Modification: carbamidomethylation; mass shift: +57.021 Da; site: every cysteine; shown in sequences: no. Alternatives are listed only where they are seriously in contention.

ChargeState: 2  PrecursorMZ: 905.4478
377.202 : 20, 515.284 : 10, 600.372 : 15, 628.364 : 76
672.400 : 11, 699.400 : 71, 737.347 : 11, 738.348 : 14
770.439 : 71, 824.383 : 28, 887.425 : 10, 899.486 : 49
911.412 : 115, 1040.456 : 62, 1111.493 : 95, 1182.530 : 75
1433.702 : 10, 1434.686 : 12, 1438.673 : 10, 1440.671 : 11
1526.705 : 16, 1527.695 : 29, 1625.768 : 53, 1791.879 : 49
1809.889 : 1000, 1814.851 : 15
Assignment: ALVSGK(+72.02)AAESSAM(+15.99)AATEK (probable, 90%)
Mods: lactylation on K6 and oxidation on M13
Calculated mass: 1808.8826 Da
Error: -0.9 ppm
Residues the ladder does not order: A1-L2, S4-K6, A12-A15, T16-K18
Ions assigned:
377.202  y_3
737.347  y_7
824.383  y_8
911.412  y_9
1040.456  y_10
1111.493  y_11
1182.530  y_12
1526.705  y_15
1625.768  y_16
628.364  b_6
699.400  b_7
770.439  b_8
899.486  b_9
1433.702  b_15
600.372  a_6
1809.889  parent

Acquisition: The sample is from Mus musculus. The sample: material: kidney. Protease: trypsin. Analysis was carried out on timsTOF Pro. The software merged each recognised isotope cluster into one peak at charge 1.